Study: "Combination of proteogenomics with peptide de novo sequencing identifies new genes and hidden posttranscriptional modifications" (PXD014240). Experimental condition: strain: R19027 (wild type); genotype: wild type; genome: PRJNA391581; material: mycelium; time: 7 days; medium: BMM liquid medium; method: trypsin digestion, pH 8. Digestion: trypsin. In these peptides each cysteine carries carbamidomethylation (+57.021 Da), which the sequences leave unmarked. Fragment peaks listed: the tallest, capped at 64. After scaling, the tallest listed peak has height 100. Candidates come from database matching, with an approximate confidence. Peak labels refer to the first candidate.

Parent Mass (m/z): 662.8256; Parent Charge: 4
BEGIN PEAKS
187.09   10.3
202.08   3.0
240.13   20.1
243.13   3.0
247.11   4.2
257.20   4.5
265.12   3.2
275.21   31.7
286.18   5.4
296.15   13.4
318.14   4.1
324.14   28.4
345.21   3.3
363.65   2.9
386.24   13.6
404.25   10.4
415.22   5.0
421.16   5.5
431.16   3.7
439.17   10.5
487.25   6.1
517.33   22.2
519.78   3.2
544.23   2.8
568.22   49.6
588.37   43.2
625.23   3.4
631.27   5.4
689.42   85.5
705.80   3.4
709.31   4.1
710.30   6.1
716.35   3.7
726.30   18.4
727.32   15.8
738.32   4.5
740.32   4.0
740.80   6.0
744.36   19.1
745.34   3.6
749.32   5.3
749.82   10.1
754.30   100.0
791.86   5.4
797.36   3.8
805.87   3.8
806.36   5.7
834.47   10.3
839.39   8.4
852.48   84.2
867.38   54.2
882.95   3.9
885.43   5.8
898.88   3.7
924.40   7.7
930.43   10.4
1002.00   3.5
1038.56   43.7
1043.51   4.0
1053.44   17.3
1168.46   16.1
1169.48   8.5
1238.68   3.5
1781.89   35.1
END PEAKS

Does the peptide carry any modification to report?
The answer is no.

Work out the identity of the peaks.
ion	m/z
int(LE)	243.13
int(YT-H2O)	247.11
int(YT)	265.12
y2	275.21
y5-NH3^2	286.18
a2	296.15
b2	324.14
y6^2	345.21
y3-H2O	386.24
y3	404.25
int(TALE)	415.22
b3-H2O	421.16
b3	439.17
y4	517.33
y8^2	519.78
b4	568.22
y5	588.37
y6	689.42
b11^2	705.80
a5	726.30
b12-H2O^2	740.32
b12-NH3^2	740.80
b12^2	749.32
b5	754.30
b13-NH3^2	797.36
b13^2	805.87
y7-H2O	834.47
y7	852.48
b6	867.38
y15-NH3^2	882.95
b7	924.40
y8	1038.56
b8	1053.44
b9	1168.46
y10	1238.68
y15	1781.89

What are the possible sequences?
{"HWDEWLGEDKNSLWYTALEKK": "99%"}